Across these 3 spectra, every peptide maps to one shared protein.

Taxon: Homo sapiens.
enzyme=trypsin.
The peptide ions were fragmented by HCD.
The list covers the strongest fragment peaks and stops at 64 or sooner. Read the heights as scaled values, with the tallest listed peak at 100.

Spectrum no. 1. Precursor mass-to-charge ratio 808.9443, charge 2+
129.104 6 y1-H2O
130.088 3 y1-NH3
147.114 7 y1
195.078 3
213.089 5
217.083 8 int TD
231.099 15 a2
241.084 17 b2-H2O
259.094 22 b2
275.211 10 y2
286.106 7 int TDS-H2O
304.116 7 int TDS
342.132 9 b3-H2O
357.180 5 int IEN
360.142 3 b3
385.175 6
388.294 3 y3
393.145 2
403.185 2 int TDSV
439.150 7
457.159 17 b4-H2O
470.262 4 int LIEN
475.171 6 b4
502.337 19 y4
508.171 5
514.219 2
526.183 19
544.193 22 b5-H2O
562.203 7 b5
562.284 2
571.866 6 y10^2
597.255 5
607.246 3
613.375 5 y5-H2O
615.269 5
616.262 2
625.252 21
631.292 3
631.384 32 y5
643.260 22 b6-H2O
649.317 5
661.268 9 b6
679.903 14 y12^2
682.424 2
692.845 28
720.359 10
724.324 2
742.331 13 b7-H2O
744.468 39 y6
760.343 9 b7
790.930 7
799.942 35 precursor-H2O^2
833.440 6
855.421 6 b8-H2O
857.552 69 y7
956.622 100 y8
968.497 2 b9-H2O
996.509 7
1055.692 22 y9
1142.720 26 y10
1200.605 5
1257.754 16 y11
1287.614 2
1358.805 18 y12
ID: EETDSVVLIENLKK (confidence 99%)

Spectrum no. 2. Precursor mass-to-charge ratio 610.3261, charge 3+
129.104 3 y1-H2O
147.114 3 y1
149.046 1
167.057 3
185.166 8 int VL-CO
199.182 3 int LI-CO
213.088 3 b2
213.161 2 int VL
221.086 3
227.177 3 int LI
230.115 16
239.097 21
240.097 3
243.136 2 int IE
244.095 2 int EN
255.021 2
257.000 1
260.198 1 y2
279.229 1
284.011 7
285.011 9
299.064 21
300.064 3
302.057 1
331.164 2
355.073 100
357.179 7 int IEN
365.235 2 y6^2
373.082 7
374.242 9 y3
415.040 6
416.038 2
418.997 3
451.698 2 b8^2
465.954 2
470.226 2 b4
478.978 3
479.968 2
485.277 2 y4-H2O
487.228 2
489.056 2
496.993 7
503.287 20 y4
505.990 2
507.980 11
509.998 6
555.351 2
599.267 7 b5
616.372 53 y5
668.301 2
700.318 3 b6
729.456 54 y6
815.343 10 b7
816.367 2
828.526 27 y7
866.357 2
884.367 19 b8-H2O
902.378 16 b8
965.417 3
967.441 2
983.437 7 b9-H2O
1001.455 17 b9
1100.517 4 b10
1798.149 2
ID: [-17.0265]-QTKEETDSVVLIENLK (confidence 99%)

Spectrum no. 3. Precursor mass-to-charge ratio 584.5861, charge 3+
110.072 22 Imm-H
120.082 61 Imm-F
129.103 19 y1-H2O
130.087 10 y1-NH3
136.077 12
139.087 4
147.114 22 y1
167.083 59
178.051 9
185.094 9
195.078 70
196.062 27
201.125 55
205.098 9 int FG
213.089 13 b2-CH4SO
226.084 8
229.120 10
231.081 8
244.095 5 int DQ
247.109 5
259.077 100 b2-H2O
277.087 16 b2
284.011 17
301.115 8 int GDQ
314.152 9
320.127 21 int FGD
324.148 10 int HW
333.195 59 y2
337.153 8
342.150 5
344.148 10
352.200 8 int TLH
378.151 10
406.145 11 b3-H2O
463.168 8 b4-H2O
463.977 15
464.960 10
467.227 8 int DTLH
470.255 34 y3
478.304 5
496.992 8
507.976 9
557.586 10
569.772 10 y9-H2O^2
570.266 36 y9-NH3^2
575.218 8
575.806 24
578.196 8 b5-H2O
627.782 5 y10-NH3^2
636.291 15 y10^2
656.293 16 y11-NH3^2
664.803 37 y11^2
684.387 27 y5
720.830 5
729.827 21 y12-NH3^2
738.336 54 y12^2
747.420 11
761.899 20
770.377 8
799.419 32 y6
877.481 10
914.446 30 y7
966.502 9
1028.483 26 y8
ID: EM[+15.9949]FGDQNDDTLHWK (confidence 99%)

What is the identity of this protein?
Interleukin-13 receptor subunit alpha-1 (IL13RA1, P78552).

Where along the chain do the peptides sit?
EMFGDQNDDTLHWK (387-400), QTKEETDSVVLIENLK (408-423), EETDSVVLIENLKK (411-424).

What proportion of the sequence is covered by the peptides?
They cover 31 of 427 residues (7%).